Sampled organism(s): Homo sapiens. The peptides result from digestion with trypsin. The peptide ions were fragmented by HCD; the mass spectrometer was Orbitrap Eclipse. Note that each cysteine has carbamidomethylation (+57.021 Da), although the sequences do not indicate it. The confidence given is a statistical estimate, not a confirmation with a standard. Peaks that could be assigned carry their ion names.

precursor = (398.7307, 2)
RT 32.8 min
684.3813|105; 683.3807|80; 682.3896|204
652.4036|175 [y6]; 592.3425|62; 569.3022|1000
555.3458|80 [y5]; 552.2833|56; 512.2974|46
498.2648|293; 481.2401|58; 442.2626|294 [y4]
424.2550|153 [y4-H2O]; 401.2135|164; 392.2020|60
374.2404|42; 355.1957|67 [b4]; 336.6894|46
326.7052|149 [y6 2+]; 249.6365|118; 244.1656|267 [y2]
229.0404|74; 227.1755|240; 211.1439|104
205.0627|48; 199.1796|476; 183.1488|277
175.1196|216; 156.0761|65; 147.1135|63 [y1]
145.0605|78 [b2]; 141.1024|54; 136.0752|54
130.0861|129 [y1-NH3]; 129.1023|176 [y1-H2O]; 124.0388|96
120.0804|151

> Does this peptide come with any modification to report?
No reportable modification.

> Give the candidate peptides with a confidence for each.
- GSPLPTPK, 0.99
Likely co-fragmented peptide: IIAPPER (2+, m/z 398.24): y1 175.1196, b2 227.1755, y3 401.2135, y4 498.2648, y5 569.3022, y6 682.3896